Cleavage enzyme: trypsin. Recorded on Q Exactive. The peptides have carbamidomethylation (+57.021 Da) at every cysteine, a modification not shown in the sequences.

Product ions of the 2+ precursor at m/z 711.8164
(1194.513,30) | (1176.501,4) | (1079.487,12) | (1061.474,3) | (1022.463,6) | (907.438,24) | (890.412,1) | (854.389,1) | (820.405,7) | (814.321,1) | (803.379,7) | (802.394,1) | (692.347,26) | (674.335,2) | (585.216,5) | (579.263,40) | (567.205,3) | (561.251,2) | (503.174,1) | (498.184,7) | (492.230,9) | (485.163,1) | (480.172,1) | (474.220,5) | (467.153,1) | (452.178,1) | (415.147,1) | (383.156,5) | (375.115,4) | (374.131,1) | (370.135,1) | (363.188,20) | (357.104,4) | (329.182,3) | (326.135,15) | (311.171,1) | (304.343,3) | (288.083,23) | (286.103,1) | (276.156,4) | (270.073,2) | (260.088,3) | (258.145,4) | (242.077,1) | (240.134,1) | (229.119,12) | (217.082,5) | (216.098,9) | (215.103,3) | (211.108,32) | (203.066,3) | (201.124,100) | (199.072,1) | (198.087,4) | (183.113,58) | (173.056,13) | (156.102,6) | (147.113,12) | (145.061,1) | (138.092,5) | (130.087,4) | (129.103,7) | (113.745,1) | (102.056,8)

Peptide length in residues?
13 residues long.

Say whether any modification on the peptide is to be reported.
No reportable modification.

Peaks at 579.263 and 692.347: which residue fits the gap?
A gap of 113.084 fits leucine or isoleucine (L/I), residue mass 113.084.

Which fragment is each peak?
201.124: a2+; 579.263: y5+; 211.108: b2-H2O+; 1194.513: y11+; 692.347: y6+; 907.438: y8+; 288.083: internal DGD; 363.188: y3+; 326.135: b3-H2O+; 173.056: internal DG; 1079.487: y10+; 229.119: b2+; 147.113: y1+; 216.098: internal SQ; 492.230: y4+; 102.056: a1+; 129.103: y1-H2O+; 498.184: b5-H2O+; 820.405: y7+; 803.379: y7-NH3+; 1022.463: y9+; 217.082: internal SE; 585.216: b6-H2O+; 383.156: b4-H2O+; 474.220: y4-H2O+; 258.145: y2-H2O+; 1176.501: y11-H2O+; 130.087: y1-NH3+; 276.156: y2+; 375.115: internal DGDS; 198.087: internal SQ-H2O; 329.182: internal SQL; 1061.474: y10-H2O+; 215.103: internal VD; 260.088: internal GDS; 203.066: internal DS; 561.251: y5-H2O+; 674.335: y6-H2O+; 311.171: internal SQL-H2O; 802.394: y7-H2O+; 242.077: internal GDS-H2O; 145.061: internal DG-CO; 199.072: internal SE-H2O; 890.412: y8-NH3+

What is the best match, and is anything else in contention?
EVDGDSQLSESEK [0.99]

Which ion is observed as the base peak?
Peak m/z 201.124 -> a2+: the first 2 residues (EV), charge 1+, minus CO.

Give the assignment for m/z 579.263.
Identity of m/z 579.263: y5+ - the last 5 residues (SESEK), charge 1+.

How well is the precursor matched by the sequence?
Calculated m/z 711.8152 implies an error of +1.7 ppm.